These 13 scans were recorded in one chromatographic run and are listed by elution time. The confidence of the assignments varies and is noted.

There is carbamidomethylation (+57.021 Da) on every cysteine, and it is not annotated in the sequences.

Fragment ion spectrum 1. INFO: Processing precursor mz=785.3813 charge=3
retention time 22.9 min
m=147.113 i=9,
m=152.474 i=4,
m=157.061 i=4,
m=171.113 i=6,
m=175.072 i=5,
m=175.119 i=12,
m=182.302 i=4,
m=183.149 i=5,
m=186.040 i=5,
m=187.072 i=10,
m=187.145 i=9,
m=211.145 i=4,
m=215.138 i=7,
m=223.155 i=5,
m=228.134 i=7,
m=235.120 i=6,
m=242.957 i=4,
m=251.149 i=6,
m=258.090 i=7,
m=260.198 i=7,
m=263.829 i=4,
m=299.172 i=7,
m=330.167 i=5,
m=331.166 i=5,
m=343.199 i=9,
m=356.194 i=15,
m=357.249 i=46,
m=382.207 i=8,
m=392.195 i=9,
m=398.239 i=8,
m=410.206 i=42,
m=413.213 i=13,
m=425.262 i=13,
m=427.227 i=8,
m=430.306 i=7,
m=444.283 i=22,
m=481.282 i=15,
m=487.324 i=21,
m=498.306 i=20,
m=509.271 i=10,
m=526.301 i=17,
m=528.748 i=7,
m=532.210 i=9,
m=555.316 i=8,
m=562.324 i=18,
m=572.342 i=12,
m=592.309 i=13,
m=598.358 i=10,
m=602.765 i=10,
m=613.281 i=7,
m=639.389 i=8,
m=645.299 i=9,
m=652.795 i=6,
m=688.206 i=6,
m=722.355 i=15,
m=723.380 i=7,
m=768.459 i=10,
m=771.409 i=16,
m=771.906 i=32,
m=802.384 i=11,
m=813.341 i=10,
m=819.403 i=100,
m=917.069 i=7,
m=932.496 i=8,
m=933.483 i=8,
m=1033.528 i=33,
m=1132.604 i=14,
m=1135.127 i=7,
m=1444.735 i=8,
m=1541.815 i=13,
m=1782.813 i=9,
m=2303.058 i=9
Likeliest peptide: AN[+0.9840]SSEVSHPPNTVTIPCHHIR (prob. 0.90)
Modifications: deamidation on N2 | Molecular formula: C99H156N32O33S | Precursor error: -0.5 ppm
Matched peaks: y1 at 175.119, y3 at 425.262, y4 at 562.324, y5 at 722.355, y6 at 819.403, y6^2+ at 410.206, y7 at 932.496, y8 at 1033.528, y9 at 1132.604, y12 at 1444.735, y13 at 1541.815, y13^2+ at 771.409, b2 at 187.072, b8 at 813.341, y6-NH3 at 802.384, b12-H2O^2+ at 602.765, b13-NH3^2+ at 652.795, int(PPNTV) at 509.271, int(PCHH) at 532.210, int(PCHHI) at 645.299

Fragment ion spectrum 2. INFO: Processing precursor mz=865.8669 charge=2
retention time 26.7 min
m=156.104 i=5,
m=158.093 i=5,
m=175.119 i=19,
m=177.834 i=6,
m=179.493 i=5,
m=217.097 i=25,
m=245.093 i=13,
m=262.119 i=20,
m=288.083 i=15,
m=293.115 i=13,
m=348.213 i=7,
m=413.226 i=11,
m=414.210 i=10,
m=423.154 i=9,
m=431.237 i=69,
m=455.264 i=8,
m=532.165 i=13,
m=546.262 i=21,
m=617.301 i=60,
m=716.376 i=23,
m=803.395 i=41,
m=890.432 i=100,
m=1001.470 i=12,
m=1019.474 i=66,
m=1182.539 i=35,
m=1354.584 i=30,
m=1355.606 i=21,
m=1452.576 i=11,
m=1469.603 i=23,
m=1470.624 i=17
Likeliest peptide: FNN[+0.9840]GDYESSVADQQR (prob. 0.90)
Modifications: deamidation on N3 | Molecular formula: C71H103N21O30 | Precursor error: +0.7 ppm
Matched peaks: y1 at 175.119, y3 at 431.237, y4 at 546.262, y5 at 617.301, y6 at 716.376, y7 at 803.395, y8 at 890.432, y9 at 1019.474, y10 at 1182.539, y12 at 1354.584, y13 at 1469.603, b2 at 262.119, y1-NH3 at 158.093, y3-H2O at 413.226, y3-NH3 at 414.210, y9-H2O at 1001.470, y13-NH3 at 1452.576, b2-NH3 at 245.093, b5-NH3 at 532.165, int(N[+0.9840]GD) at 288.083, int(YE) at 293.115

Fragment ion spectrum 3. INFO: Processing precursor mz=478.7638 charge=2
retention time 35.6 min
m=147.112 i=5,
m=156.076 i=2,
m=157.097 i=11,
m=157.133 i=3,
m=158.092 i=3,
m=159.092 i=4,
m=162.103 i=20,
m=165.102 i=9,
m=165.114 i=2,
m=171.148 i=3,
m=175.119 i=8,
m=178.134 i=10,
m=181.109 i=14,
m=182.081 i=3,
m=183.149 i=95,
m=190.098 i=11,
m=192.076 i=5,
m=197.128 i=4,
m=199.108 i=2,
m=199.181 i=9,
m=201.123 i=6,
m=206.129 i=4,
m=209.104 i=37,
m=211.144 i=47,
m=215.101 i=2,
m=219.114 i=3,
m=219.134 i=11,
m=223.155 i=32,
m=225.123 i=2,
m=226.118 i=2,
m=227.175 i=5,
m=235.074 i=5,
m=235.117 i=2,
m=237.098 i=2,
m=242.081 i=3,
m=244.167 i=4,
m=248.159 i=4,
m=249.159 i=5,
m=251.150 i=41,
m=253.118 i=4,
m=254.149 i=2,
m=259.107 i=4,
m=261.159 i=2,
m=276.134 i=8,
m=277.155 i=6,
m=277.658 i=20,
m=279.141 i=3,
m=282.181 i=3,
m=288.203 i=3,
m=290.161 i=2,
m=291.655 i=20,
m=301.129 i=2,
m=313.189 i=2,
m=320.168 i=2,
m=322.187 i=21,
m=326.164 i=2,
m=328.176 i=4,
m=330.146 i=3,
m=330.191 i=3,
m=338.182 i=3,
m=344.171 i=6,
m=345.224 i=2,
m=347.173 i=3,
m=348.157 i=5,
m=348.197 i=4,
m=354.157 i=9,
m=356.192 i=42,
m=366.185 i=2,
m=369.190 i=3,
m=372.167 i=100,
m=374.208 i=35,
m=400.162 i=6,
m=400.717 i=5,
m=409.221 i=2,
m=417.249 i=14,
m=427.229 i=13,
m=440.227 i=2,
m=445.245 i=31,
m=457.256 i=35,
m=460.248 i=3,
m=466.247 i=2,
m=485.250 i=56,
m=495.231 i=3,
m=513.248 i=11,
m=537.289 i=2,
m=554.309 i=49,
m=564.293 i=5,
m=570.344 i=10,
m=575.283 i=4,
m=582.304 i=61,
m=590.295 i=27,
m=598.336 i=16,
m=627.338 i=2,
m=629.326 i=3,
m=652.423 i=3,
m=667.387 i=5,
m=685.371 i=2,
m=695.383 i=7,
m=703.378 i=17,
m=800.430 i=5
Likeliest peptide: GVPLYAHIS (prob. 0.90)
Modifications: none | Molecular formula: C45H69N11O12 | Precursor error: +0.3 ppm
Matched peaks: y2 at 219.134, y3 at 356.192, y4 at 427.229, y5 at 590.295, y6 at 703.378, y7 at 800.430, y7^2+ at 400.717, b2 at 157.097, b3 at 254.149, y2-H2O at 201.123, y3-H2O at 338.182, y4-H2O at 409.221, y6-H2O at 685.371

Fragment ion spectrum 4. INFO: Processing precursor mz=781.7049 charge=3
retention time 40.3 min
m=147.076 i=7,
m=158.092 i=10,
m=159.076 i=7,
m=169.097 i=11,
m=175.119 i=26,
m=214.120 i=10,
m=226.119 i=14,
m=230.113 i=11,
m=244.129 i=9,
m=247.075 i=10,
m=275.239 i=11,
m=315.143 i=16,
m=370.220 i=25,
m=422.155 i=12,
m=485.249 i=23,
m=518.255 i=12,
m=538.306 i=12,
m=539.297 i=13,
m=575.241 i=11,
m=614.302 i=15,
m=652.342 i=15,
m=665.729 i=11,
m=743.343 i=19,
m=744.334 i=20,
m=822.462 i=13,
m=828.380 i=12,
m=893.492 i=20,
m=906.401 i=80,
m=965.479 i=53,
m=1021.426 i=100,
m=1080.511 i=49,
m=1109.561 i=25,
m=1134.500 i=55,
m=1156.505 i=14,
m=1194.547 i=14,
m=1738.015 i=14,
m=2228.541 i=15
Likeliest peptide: VNRPGPASADDKLDYEEYFR as its M+1 isotope (prob. 0.99)
Modifications: none | Molecular formula: C103H152N28O35
Matched peaks: y1 at 175.119, y3 at 485.249, y4 at 614.302, y5 at 743.343, y6 at 906.401, y7 at 1021.426, y8 at 1134.500, b2 at 214.120, b3 at 370.220, b10 at 965.479, b11 at 1080.511, y1-NH3 at 158.092, b13-H2O^2+ at 652.342, int(AS) at 159.076, int(PA) at 169.097, int(GPA) at 226.119, int(ASA) at 230.113, int(DK) at 244.129, int(YEE) at 422.155

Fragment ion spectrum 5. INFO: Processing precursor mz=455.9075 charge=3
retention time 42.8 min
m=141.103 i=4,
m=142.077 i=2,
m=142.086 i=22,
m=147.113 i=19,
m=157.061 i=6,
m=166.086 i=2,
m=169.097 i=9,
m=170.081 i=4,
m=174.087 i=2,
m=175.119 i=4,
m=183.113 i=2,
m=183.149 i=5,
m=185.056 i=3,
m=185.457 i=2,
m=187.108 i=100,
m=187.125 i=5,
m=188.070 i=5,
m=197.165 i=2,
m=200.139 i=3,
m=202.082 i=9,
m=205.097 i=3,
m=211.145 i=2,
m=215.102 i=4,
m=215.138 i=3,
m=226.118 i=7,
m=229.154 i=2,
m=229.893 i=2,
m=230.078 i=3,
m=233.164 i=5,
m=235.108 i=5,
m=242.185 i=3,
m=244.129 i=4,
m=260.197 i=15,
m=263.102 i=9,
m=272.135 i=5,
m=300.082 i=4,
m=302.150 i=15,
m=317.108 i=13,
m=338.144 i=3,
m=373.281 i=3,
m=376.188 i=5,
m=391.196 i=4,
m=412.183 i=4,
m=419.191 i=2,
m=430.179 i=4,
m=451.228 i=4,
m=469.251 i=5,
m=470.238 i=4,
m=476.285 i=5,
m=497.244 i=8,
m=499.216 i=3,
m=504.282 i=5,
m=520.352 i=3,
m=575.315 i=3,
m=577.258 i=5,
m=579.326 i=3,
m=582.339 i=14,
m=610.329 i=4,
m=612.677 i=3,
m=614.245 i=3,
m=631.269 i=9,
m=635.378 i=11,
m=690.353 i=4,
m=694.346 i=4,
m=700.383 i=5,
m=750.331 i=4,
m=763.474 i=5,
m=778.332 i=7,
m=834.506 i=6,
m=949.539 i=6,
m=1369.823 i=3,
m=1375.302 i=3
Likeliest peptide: DVSNDAKDFILK as its M+1 isotope (prob. 0.99)
Modifications: none | Molecular formula: C60H97N15O21
Matched peaks: y1 at 147.113, y2 at 260.197, y3 at 373.281, y4 at 520.352, y5 at 635.378, y6 at 763.474, y7 at 834.506, y8 at 949.539, b2 at 215.102, y2-H2O at 242.185, a2 at 187.108, int(SND) at 317.108, int(DFI) at 376.188, int(KDF) at 391.196, int(KDFI) at 504.282

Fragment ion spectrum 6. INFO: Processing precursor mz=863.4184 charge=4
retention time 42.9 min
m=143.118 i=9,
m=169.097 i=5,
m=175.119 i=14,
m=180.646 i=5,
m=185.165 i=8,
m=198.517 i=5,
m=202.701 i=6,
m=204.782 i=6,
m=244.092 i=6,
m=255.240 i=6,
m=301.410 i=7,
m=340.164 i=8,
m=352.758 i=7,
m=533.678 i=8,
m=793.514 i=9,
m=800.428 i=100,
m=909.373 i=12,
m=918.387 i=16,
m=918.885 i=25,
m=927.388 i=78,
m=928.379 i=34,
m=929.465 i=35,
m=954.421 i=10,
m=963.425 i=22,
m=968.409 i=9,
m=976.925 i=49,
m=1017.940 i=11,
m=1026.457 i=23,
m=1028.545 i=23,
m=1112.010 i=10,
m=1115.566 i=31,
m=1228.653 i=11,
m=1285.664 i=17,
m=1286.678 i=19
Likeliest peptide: LGGTSATSHDGSAHN[+0.9840]GGGSSNVVIGISVEPAESVAAR as its M+1 isotope (prob. 0.75); or LGGTSATSHDGSAHNGGGSSN[+0.9840]VVIGISVEPAESVAAR as its M+1 isotope (prob. 0.15)
Matched peaks for the leading candidate: y1 at 175.119, y8 at 800.428, y9 at 929.465, y10 at 1028.545, y11 at 1115.566, y12 at 1228.653, y13 at 1285.664, b21^2+ at 927.388, b22^2+ at 976.925, b23^2+ at 1026.457, b21-H2O^2+ at 918.387, b21-NH3^2+ at 918.885, b22-NH3^2+ at 968.409, b23-NH3^2+ at 1017.940, a2 at 143.118, int(PA) at 169.097, y13 13C at 1286.678

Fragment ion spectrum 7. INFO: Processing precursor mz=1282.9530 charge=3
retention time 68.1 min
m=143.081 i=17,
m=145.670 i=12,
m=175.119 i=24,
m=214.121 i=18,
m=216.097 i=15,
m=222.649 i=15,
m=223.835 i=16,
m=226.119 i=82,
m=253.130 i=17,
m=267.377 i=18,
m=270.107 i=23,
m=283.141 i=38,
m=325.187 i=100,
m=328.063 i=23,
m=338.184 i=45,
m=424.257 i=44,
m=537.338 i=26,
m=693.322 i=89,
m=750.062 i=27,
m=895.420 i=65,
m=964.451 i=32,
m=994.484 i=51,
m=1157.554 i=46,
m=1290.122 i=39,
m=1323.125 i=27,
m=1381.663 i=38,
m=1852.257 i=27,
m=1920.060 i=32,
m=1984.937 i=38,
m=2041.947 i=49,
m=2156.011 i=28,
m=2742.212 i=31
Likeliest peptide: AAASEFSLTGTTEPQVVLGGPANTYSHYVTTPEEYR as its M+3 isotope (prob. 0.80); or AAASEFSLTGTTEPQ[+0.9840]VVLGGPANTYSHYVTTPEEYR as its M+2 isotope (prob. 0.10)
Matched peaks for the leading candidate: y1 at 175.119, y2 at 338.184, y5 at 693.322, y7 at 895.420, y8 at 994.484, y9 at 1157.554, y11 at 1381.663, y16^2+ at 964.451, y17 at 1984.937, y18 at 2041.947, b2 at 143.081, b3 at 214.121, b4-H2O at 283.141, int(NT) at 216.097, int(PQ) at 226.119, int(PQV) at 325.187, int(PQVV) at 424.257

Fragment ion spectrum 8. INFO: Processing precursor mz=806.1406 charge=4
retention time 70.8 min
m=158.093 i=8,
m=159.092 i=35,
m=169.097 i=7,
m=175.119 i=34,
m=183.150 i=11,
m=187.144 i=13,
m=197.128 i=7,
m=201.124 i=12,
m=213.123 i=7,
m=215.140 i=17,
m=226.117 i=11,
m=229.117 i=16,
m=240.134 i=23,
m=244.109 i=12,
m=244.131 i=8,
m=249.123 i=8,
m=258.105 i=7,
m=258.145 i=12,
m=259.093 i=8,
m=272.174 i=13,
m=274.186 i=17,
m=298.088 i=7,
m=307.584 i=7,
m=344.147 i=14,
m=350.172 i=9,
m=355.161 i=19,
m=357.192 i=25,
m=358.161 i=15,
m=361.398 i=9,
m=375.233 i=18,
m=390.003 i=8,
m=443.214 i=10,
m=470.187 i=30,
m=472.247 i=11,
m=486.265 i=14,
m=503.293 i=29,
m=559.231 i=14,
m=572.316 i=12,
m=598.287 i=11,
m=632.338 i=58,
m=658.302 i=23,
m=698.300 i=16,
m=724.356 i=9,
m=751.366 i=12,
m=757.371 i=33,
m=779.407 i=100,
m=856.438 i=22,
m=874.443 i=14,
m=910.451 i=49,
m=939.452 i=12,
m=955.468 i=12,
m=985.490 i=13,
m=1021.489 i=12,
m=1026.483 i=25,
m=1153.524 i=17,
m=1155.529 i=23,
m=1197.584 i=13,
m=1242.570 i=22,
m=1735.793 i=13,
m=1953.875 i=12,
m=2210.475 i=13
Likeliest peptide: GEKDEVVVEEIEKPQEDIDQMFEQTVR as its M+2 isotope (prob. 0.99)
Modifications: none | Molecular formula: C137H219N35O52S
Matched peaks: y1 at 175.119, y2 at 274.186, y3 at 375.233, y4 at 503.293, y5 at 632.338, y6 at 779.407, y7 at 910.451, y9 at 1153.524, y14 at 1735.793, b5 at 559.231, b6 at 658.302, b7 at 757.371, b8 at 856.438, b9 at 985.490, y1-NH3 at 158.093, y4-NH3 at 486.265, y8-NH3 at 1021.489, int(TV) at 201.124, int(PQ) at 226.117, int(EV) at 229.117, int(EK-H2O) at 240.134, int(KD) at 244.131, int(EK) at 258.145, int(EE) at 259.093, int(DEV) at 344.147, int(PQE) at 355.161, int(VEE) at 358.161, int(DEVV) at 443.214, int(PQED) at 470.187, int(PQEDID) at 698.300

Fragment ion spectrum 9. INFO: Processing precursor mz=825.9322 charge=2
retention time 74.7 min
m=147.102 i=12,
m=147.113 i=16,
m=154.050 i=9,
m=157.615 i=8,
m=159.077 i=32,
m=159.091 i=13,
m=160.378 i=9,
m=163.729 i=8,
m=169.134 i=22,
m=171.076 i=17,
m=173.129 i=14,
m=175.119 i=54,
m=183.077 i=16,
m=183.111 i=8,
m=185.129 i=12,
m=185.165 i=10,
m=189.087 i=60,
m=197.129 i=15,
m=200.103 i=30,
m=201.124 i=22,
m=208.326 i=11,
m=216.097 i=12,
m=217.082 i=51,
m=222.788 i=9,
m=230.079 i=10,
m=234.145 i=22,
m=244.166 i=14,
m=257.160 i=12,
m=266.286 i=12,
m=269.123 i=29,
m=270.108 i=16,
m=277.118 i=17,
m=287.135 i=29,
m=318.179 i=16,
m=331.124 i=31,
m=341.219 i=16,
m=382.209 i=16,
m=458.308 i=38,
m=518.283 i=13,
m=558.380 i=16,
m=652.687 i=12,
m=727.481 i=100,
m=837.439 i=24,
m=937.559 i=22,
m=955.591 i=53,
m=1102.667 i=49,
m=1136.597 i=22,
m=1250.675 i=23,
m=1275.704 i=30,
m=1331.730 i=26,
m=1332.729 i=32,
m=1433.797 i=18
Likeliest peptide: SETGGDFEVGLVALVR as its M+2 isotope (prob. 0.90)
Modifications: none | Molecular formula: C72H117N19O25
Matched peaks: y1 at 175.119, y4 at 458.308, y7 at 727.481, y9 at 955.591, y10 at 1102.667, y13 at 1331.730, b2 at 217.082, y2-NH3 at 257.160, a2 at 189.087, int(TGG) at 216.097, int(GGD) at 230.079, int(TGGD) at 331.124, int(GLVA) at 341.219, y13 13C at 1332.729

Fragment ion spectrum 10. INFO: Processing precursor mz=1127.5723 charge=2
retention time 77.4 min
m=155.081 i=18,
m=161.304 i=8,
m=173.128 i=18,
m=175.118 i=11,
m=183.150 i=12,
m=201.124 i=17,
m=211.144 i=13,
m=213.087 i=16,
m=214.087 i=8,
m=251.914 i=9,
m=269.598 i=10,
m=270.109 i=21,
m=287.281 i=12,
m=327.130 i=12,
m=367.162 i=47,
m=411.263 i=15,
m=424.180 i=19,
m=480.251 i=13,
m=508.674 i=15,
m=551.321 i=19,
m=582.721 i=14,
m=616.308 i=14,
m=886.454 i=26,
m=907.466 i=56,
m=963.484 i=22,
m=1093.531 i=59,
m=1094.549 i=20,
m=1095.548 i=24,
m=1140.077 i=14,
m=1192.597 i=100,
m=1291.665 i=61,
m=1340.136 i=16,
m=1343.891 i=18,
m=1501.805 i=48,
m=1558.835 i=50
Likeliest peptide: SLEPGPN[+0.9840]GPIVVADMSSNILSR (prob. 0.90)
Modifications: deamidation on N7 | Molecular formula: C96H160N26O34S | Precursor error: -0.5 ppm
Matched peaks: y1 at 175.118, y8 at 907.466, y10 at 1093.531, y11 at 1192.597, y12 at 1291.665, y14 at 1501.805, y15 at 1558.835, b2 at 201.124, b10 at 963.484, a2 at 173.128, int(PG) at 155.081, int(PI-CO) at 183.150, int(PI) at 211.144, int(PN[+0.9840]) at 213.087, int(GPN[+0.9840]) at 270.109, int(GPN[+0.9840]G) at 327.130, int(PGPN[+0.9840]) at 367.162, int(PGPN[+0.9840]G) at 424.180

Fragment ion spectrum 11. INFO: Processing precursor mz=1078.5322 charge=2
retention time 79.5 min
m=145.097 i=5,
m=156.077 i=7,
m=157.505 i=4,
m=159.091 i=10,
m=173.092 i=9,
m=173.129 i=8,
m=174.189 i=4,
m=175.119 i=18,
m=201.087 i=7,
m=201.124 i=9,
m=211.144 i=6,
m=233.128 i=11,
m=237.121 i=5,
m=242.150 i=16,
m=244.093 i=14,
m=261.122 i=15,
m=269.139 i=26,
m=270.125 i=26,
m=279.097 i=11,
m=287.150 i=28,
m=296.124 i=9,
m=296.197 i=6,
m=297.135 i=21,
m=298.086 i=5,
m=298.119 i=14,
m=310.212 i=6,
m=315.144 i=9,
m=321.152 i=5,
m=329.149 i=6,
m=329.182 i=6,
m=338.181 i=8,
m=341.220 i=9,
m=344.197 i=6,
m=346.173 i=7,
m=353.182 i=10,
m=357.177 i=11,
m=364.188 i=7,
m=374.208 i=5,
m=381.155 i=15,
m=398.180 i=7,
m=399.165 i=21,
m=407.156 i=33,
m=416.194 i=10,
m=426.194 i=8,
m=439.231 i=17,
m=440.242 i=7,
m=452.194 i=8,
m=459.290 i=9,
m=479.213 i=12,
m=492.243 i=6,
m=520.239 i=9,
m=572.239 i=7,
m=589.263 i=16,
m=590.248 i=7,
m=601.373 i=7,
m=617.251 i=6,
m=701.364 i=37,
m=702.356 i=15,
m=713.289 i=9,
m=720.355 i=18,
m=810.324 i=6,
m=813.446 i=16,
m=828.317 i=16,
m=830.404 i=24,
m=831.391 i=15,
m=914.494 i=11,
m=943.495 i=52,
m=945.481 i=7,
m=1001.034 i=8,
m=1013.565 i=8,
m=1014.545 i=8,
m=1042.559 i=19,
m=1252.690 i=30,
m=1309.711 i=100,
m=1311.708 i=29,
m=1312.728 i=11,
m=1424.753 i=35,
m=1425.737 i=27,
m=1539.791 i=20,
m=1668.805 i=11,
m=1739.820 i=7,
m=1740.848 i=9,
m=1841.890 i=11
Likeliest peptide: QWTAEDN[+0.9840]GPLVLEYVTYR as its M+1 isotope (prob. 0.85)
Modifications: deamidation on N7 | Molecular formula: C98H143N23O32
Matched peaks: y1 at 175.119, y2 at 338.181, y3 at 439.231, y5 at 701.364, y6 at 830.404, y7 at 943.495, y8 at 1042.559, y10 at 1252.690, y11 at 1309.711, y12 at 1424.753, y13 at 1539.791, y14 at 1668.805, y15 at 1739.820, b2 at 315.144, b3 at 416.194, y2-NH3 at 321.152, b2-H2O at 297.135, b2-NH3 at 298.119, b3-H2O at 398.180, b3-NH3 at 399.165, b6-H2O at 713.289, b7-H2O at 828.317, a2 at 287.150, int(TA-CO) at 145.097, int(TA) at 173.092, int(VT-CO) at 173.129, int(AE) at 201.087, int(VT) at 201.124, int(PL) at 211.144, int(PLV) at 310.212, int(YVT-H2O) at 346.173, int(YVT) at 364.188, immonium W at 159.091

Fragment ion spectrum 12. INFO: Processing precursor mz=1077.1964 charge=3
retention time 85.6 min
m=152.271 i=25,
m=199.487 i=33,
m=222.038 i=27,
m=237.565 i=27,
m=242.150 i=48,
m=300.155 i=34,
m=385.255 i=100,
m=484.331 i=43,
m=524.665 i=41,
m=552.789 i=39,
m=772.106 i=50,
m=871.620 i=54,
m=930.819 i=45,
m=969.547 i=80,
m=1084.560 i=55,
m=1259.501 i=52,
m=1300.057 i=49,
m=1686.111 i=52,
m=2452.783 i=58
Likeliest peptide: ADIQLLDDDDQIEKFQQEDGWELVPLR as its M+1 isotope (prob. 0.60)
Matched peaks: y3 at 385.255, y4 at 484.331, y8 at 969.547, y9 at 1084.560, b3 at 300.155

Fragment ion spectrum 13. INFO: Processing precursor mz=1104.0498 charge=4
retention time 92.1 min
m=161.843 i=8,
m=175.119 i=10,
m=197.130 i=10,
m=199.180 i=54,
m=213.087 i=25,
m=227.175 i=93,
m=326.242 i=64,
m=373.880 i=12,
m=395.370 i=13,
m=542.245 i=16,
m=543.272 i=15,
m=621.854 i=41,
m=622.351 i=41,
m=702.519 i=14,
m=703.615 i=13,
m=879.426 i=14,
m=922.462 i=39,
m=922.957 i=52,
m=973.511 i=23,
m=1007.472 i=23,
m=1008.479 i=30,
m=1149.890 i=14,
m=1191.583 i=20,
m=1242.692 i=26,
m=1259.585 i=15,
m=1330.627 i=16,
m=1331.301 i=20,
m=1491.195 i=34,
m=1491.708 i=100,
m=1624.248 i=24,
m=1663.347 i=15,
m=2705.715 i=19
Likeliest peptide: LLVVPDITDLSHQPVQEFYATSDGEGGWDLRPESIVWSR as its M+1 isotope (prob. 0.45); or LLVVPDITDLSHQPVQ[+0.9840]EFYATSDGEGGWDLRPESIVWSR (prob. 0.10)
Matched peaks for the leading candidate: y1 at 175.119, y8 at 973.511, y10 at 1242.692, y10^2+ at 621.854, y16^2+ at 922.462, y26^2+ at 1491.195, b2 at 227.175, b3 at 326.242, a2 at 199.180, int(VP) at 197.130, int(PD) at 213.087, int(PDITD) at 542.245, y10^2+ 13C at 622.351, y16^2+ 13C at 922.957, y26^2+ 13C at 1491.708

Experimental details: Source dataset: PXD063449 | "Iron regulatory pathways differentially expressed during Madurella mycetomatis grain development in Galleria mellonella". Material from Madurella mycetomatis was analysed. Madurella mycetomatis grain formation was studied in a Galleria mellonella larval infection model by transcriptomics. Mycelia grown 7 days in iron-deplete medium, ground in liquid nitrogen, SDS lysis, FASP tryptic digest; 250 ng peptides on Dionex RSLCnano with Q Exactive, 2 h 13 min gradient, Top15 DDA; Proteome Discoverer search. Sample conditions: strain: MM55; material: mycelia; treatment: iron limitation; time: 7 days; medium: iron-deplete yeast nitrogen base with glucose and glutamine, pH 6.5; extract: SDS lysate, FASP tryptic digest. Protein cleavage by trypsin. For these measurements the instrument was Q Exactive and fragmentation was done by HCD.